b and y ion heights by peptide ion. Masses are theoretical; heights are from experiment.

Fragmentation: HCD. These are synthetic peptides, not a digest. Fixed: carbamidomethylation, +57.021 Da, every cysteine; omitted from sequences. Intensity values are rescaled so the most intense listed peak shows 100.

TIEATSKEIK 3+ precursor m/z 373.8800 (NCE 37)
147.11 = 100 <y1+>
215.14 = 73 <b2+>
260.20 = 57 <y2+>
353.21 = 19 <y6++>
389.24 = 25 <y3+>
517.33 = 24 <y4+>
604.37 = 37 <y5+>
705.41 = 32 <y6+>
776.45 = 10 <y7+>
905.49 = 5 <y8+>

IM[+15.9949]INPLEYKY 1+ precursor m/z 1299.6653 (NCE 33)
261.13 = 45 <b2+>
310.18 = 13 <y2+>
374.21 = 12 <b3+>
473.24 = 14 <y3+>
488.25 = 43 <b4+>
585.31 = 18 <b5+>
602.28 = 13 <y4+>
698.39 = 15 <b6+>
715.37 = 3 <y5+>
812.42 = 100 <y6+>
827.43 = 23 <b7+>
926.46 = 31 <y7+>
990.50 = 10 <b8+>
1039.55 = 10 <y8+>
1118.59 = 3 <b9+>
1186.58 = 2 <y9+>

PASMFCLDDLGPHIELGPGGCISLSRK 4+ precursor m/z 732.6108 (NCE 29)
147.11 = 3 <y1+>
169.10 = 63 <b2+>
252.17 = 2 <y4++>
256.13 = 50 <b3+>
295.68 = 21 <y5++>
303.21 = 3 <y2+>
352.23 = 21 <y6++>
387.17 = 22 <b4+>
390.25 = 19 <y3+>
432.24 = 13 <y7++>
460.75 = 12 <y8++>
489.26 = 1 <y9++>
503.33 = 23 <y4+>
534.24 = 16 <b5+>
537.79 = 34 <y10++>
541.96 = 3 <y15+++>
566.30 = 22 <y11++>
574.31 = 13 <y16+++>
590.36 = 100 <y5+>
593.32 = 13 <y17+++>
622.84 = 10 <y12++>
631.01 = 71 <y18+++>
669.35 = 14 <y19+++>
687.36 = 11 <y13++>
694.27 = 6 <b6+>
703.45 = 29 <y6+>
707.70 = 12 <y20+++>
721.32 = 7 <b13++>
743.91 = 8 <y14++>
745.39 = 16 <y21+++>
777.86 = 4 <b14++>
798.73 = 28 <y22+++>
807.35 = 3 <b7+>
812.44 = 2 <y15++>
842.38 = 8 <b15++>
847.76 = 30 <y23+++>
860.96 = 8 <y16++>
863.48 = 6 <y7+>
889.47 = 17 <y17++>
891.44 = 8 <y24+++>
898.92 = 7 <b16++>
920.45 = 20 <y25+++>
922.38 = 3 <b8+>
927.43 = 18 <b17++>
944.13 = 6 <y26+++>
946.01 = 8 <y18++>
977.52 = 6 <y9+>
1003.53 = 7 <y19++>
1032.98 = 6 <b20++>
1037.41 = 14 <b9+>
1061.04 = 17 <y20++>
1074.57 = 3 <y10+>
1112.99 = 7 <b21++>
1117.58 = 13 <y21++>
1150.49 = 2 <b10+>
1169.54 = 1 <b22++>
1197.60 = 10 <y22++>
1207.51 = 1 <b11+>
1244.68 = 1 <y12+>
1271.13 = 5 <y23++>
1373.72 = 1 <y13+>